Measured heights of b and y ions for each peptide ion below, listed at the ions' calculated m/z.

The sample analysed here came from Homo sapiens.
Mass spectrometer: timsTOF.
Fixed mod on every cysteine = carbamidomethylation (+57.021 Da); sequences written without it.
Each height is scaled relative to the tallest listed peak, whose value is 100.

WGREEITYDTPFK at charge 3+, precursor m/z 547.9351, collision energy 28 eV
Mz 575.762 Int 100 = b9(2+)
Mz 385.690 Int 79 = y6(2+)
Mz 770.372 Int 76 = y6
Mz 771.378 Int 74 = b6
Mz 329.651 Int 65 = b5(2+)
Mz 748.346 Int 63 = b12(2+)
Mz 728.359 Int 62 = y12(2+)
Mz 436.717 Int 55 = b7(2+)
Mz 518.248 Int 49 = b8(2+)
Mz 658.294 Int 49 = b5
Mz 492.282 Int 43 = y4
Mz 386.193 Int 42 = b6(2+)
Mz 607.309 Int 42 = y5
Mz 871.420 Int 40 = y7
Mz 872.426 Int 39 = b7
Mz 984.504 Int 33 = y8
Mz 391.234 Int 31 = y3
Mz 529.252 Int 28 = b4

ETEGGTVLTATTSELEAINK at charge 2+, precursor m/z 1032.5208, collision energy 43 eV
Mz 903.478 Int 100 = y8
Mz 959.468 Int 100 = b10
Mz 787.383 Int 92 = b8
Mz 445.277 Int 63 = y4
Mz 687.404 Int 57 = y6
Mz 1390.742 Int 56 = y13
Mz 1176.611 Int 50 = y11
Mz 674.299 Int 46 = b7
Mz 1277.658 Int 33 = y12
Mz 816.446 Int 32 = y7
Mz 1105.573 Int 29 = y10
Mz 1004.526 Int 24 = y9
Mz 1490.722 Int 24 = b15
Mz 888.431 Int 21 = b9

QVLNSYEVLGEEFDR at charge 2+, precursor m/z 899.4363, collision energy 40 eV
Mz 1457.654 Int 100 = y12
Mz 752.321 Int 78 = y6
Mz 542.293 Int 76 = b5
Mz 964.473 Int 76 = y8
Mz 865.405 Int 73 = y7
Mz 1103.573 Int 72 = b10
Mz 695.299 Int 69 = y5
Mz 1343.611 Int 59 = y11
Mz 705.357 Int 49 = b6
Mz 341.218 Int 42 = b3
Mz 1256.579 Int 37 = y10
Mz 933.468 Int 35 = b8
Mz 437.214 Int 33 = y3
Mz 228.134 Int 27 = b2

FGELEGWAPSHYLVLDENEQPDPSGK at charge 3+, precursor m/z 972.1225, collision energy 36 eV
Mz 972.462 Int 100 = b17(2+)
Mz 714.336 Int 68 = y13(2+)
Mz 1012.982 Int 68 = y18(2+)
Mz 388.219 Int 67 = y4
Mz 987.457 Int 67 = b9
Mz 664.802 Int 63 = y12(2+)
Mz 1427.665 Int 56 = y13
Mz 1170.051 Int 52 = y21(2+)
Mz 819.367 Int 48 = b7
Mz 1356.117 Int 48 = b24(2+)
Mz 503.246 Int 43 = y5
Mz 728.357 Int 41 = y7
Mz 1141.540 Int 39 = y20(2+)
Mz 1100.485 Int 38 = y10
Mz 576.266 Int 36 = b5
Mz 1234.572 Int 36 = y22(2+)
Mz 1158.034 Int 35 = b20(2+)
Mz 890.404 Int 33 = b8
Mz 600.299 Int 32 = y6
Mz 850.428 Int 31 = b15(2+)
Mz 1215.512 Int 24 = y11
Mz 852.410 Int 23 = y15(2+)
Mz 971.443 Int 19 = y9
Mz 1487.695 Int 19 = b13
Mz 447.224 Int 18 = b4

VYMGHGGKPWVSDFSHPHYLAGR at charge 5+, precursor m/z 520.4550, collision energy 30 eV
Mz 519.267 Int 100 = y9(2+)
Mz 813.437 Int 97 = y7
Mz 579.325 Int 89 = y5
Mz 693.831 Int 70 = y12(2+)
Mz 650.315 Int 64 = y11(2+)
Mz 416.262 Int 62 = y4
Mz 592.802 Int 57 = y10(2+)
Mz 1299.630 Int 53 = b12
Mz 645.281 Int 49 = b6
Mz 743.365 Int 35 = y13(2+)
Mz 781.366 Int 26 = b14(2+)

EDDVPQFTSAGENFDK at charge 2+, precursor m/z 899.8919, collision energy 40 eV
Mz 360.104 Int 100 = b3
Mz 459.172 Int 72 = b4
Mz 652.294 Int 58 = y5
Mz 1340.612 Int 56 = y12
Mz 1115.500 Int 47 = y10
Mz 867.384 Int 30 = y8
Mz 709.315 Int 28 = y6
Mz 831.352 Int 25 = b7
Mz 968.432 Int 25 = y9
Mz 1439.680 Int 21 = y13

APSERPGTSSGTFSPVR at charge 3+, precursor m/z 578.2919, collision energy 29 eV
Mz 782.889 Int 100 = y15(2+)
Mz 519.764 Int 90 = y10(2+)
Mz 605.341 Int 90 = y5
Mz 564.768 Int 87 = b12(2+)
Mz 348.177 Int 77 = b7(2+)
Mz 779.878 Int 74 = b16(2+)
Mz 469.241 Int 71 = y9(2+)
Mz 831.416 Int 65 = y16(2+)
Mz 398.701 Int 63 = b8(2+)
Mz 638.302 Int 54 = b13(2+)
Mz 442.217 Int 50 = b9(2+)
Mz 371.240 Int 47 = y3
Mz 514.244 Int 46 = b11(2+)
Mz 763.410 Int 46 = y7
Mz 541.273 Int 45 = b5
Mz 681.818 Int 45 = b14(2+)
Mz 883.427 Int 42 = b9
Mz 850.442 Int 42 = y8
Mz 796.395 Int 39 = b8
Mz 596.801 Int 38 = y12(2+)
Mz 730.344 Int 34 = b15(2+)
Mz 1128.528 Int 33 = b12
Mz 739.373 Int 33 = y14(2+)
Mz 458.272 Int 32 = y4
Mz 1027.480 Int 32 = b11
Mz 706.388 Int 30 = y6
Mz 1192.596 Int 28 = y12
Mz 937.474 Int 23 = y9
Mz 970.459 Int 21 = b10